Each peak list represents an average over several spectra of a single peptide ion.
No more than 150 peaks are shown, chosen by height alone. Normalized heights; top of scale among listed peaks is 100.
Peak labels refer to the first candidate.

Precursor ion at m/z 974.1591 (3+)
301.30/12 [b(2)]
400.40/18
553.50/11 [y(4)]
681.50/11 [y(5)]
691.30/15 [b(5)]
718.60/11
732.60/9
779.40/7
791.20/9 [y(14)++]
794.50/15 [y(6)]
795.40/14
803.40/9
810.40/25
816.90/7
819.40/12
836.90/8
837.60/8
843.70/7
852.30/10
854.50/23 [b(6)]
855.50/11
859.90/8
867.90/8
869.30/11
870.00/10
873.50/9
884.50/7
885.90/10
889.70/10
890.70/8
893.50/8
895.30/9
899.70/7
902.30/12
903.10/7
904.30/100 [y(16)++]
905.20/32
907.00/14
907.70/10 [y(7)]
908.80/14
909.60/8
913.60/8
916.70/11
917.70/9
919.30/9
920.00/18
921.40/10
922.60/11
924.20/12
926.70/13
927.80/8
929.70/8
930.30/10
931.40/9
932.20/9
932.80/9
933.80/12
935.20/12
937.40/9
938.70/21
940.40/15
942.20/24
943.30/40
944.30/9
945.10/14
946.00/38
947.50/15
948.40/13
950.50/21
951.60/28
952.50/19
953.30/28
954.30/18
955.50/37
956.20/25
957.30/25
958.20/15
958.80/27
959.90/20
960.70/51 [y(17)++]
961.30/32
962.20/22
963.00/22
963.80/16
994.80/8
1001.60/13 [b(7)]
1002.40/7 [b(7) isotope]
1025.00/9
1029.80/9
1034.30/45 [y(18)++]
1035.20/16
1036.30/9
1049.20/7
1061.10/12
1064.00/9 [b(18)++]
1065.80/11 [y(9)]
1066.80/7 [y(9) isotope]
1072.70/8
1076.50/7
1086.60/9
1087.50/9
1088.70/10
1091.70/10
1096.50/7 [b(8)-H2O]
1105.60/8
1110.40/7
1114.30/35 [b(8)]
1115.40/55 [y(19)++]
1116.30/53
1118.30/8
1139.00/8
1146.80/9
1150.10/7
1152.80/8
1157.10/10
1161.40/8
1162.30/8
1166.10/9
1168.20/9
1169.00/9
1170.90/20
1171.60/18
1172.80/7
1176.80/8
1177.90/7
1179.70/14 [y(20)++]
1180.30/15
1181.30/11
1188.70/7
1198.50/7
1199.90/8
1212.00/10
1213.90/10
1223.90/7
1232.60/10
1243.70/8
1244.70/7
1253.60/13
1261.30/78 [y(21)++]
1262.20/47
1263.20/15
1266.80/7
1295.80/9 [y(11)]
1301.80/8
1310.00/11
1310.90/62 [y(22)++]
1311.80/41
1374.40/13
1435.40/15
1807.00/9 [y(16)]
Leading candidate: YHVYQYFLPEGDLTEASLLQHLQR (prob. 0.99)
Modifications: none
Calculated monoisotopic mass: 2919.4555 Da
Share of listed intensity explained: 27%
Stretches of unproven order: Y1-H2, P9-E10, G11-L13, T14-E15, A16-S17, H21-R24

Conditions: The sample was sourced from Rattus norvegicus. Fragmentation was done with CID. The fragment scans are low resolution (about ±0.5 m/z).